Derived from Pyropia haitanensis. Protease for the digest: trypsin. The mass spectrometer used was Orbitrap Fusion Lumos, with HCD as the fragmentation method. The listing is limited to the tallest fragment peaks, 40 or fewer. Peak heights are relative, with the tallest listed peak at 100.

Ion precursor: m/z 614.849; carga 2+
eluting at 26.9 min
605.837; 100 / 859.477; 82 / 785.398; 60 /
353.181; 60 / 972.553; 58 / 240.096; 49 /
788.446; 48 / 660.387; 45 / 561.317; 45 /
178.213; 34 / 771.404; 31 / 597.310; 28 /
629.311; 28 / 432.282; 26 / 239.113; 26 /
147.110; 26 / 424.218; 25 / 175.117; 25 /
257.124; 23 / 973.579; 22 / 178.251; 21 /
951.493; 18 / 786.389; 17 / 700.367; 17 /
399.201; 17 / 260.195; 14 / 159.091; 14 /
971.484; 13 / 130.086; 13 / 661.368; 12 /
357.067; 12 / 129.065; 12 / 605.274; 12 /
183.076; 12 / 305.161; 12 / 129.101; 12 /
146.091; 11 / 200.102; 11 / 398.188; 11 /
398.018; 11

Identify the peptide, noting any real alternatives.
- QQLAQVEATLK (secure, 99%)

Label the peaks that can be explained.
147.110 [y1 +K], 260.195 [y2 +L], 432.282 [y4 +AT], 561.317 [y5 +E], 660.387 [y6 +V], 788.446 [y7 +Q], 859.477 [y8 +A], 972.553 [y9 +L], 257.124 [b2 +QQ], 129.101 [y1-18], 130.086 [y1-17], 771.404 [y7-17], 239.113 [b2-18], 240.096 [b2-17], 353.181 [b3-17], 424.218 [b4-17], 951.493 [b9-18], 605.837 [precursor-18^2+], 200.102 [int(AQ)]